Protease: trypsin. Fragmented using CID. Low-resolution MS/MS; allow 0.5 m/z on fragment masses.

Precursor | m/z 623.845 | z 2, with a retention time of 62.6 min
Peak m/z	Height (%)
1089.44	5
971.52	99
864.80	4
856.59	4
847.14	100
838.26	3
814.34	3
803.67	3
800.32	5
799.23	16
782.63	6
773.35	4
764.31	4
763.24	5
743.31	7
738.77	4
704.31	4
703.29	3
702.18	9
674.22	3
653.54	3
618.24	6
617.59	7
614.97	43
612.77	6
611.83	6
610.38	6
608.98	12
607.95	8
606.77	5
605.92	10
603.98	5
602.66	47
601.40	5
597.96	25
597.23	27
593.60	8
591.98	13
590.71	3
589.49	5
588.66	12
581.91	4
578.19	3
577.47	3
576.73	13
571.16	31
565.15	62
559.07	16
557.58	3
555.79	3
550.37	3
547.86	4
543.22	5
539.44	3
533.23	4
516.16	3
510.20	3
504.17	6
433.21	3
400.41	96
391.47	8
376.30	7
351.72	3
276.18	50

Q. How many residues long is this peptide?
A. Peptide length = 9 residues.

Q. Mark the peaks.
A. 276.18 (y2 +TR) | 504.17 (y4 +LD) | 704.31 (y6 +AE) | 543.22 (b3 +[+229.1629]-ALE) | 743.31 (b5 +AE) | 856.59 (b6 +L) | 971.52 (b7 +D) | 614.97 (parent-H2O^2+)

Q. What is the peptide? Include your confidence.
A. [+229.1629]-ALEAELDTR
Posterior probability: 85%
Alternative assignments: none